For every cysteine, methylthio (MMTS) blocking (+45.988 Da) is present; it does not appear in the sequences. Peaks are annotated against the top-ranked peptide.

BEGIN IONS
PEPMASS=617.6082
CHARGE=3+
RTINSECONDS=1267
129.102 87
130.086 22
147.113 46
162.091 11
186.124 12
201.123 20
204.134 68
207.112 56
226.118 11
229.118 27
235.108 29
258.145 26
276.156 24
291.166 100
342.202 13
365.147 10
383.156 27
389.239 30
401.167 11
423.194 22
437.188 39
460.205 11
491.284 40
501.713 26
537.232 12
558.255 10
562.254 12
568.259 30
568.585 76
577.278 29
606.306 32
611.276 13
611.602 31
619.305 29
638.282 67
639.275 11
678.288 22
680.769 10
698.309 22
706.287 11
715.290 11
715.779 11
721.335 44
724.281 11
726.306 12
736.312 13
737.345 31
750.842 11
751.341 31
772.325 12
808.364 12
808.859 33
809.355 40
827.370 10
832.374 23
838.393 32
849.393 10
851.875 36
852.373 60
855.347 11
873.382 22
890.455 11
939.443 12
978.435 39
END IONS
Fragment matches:
| m/z | ion |
|---|---|
| 147.113 | y1 |
| 204.134 | y2 |
| 291.166 | y3 |
| 491.284 | y5 |
| 606.306 | y6 |
| 721.335 | y7 |
| 849.393 | y8 |
| 978.435 | y9 |
| 558.255 | y10++ |
| 751.341 | y13++ |
| 808.859 | y14++ |
| 852.373 | y15++ |
| 568.585 | y15+++ |
| 235.108 | b2 |
| 736.312 | b6 |
| 873.382 | b7 |
| 437.188 | b7++ |
| 501.713 | b8++ |
| 680.769 | b11++ |
| 724.281 | b12++ |
| 129.102 | y1-H2O |
| 130.086 | y1-NH3 |
| 186.124 | y2-H2O |
| 832.374 | y8-NH3 |
| 678.288 | y12-H2O++ |
| 715.290 | b12-H2O++ |
| 715.779 | b12-NH3++ |
| 772.325 | b13-NH3++ |
| 207.112 | a2 |
| 611.602 | p-H2O+++ |
| 201.123 | SI internal |
| 258.145 | KE internal |
| 460.205 | SDKE internal |
| 809.355 | y14++ iso1 |
What it could be: {"FSDKEEHEQN(deam)DSISGK": "high, 99%"}
Modified residues: deamidation on N10
Formula: C76H115N21O33
Calculated monoisotopic mass: 1849.7966 Da
Precursor mass error: +3.3 ppm
Protein's organism: Homo sapiens
Neutral mass: 1849.803 Da
Order taken from the database: K4-E6

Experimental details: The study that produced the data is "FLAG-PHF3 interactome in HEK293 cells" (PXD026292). The origin of the sample is Homo sapiens. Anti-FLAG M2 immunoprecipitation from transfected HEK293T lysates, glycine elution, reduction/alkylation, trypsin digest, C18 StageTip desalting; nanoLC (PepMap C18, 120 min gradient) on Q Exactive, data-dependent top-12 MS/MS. Peptides were generated by digestion with trypsin. Setup: Q Exactive, HCD.